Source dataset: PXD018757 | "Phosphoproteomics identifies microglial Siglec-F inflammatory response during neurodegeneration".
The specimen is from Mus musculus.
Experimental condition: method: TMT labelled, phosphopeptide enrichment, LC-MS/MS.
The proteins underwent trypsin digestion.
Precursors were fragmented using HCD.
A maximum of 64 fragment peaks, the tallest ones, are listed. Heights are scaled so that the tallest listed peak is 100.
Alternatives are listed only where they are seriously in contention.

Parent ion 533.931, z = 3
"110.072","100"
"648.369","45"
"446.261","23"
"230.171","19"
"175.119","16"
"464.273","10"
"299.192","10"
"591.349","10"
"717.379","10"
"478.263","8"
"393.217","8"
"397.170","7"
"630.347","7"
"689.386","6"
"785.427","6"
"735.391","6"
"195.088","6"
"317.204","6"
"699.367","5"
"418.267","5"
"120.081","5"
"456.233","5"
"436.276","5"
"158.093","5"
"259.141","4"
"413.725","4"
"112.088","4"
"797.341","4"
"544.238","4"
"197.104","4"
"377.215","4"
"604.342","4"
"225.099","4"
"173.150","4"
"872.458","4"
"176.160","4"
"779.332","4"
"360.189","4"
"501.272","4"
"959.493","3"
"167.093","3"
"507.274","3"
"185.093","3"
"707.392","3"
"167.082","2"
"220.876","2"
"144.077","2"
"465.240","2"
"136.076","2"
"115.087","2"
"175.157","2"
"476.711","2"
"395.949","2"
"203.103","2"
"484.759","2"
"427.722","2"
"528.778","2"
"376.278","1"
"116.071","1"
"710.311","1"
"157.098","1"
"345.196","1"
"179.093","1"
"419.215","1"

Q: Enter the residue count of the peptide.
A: The peptide is 12 residues long.

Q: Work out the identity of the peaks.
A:
110.072 imm(H)
648.369 y6
446.261 b2-H3PO4
230.171 whole tag
175.119 y1
591.349 y5
717.379 b5-H3PO4
478.263 y4
393.217 y7++
397.170 b1
630.347 b4-H3PO4
785.427 y7
195.088 int HG
120.081 imm(F)
456.233 b7-H3PO4++
158.093 y1-NH3
259.141 y2-NH3
112.088 imm(R-NH3)
797.341 b5-H2O
544.238 b2
197.104 int SH-CO
377.215 y3
225.099 int SH
872.458 y8
360.189 y3-NH3
501.272 parent-H3PO4+++
959.493 y9
167.093 int HG-CO
185.093 int PS
167.082 int PS-H2O
476.711 b6++
203.103 int TT
427.722 b6-H3PO4++
528.778 y10++
710.311 b4-H2O
157.098 int PS-CO

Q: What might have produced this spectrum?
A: {"(+229.16)-S(+79.97)FPSSHGLTTTR": "confident, 99%"}

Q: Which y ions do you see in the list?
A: y1, y3, y4, y5, y6, y7, y8, y9 and y10.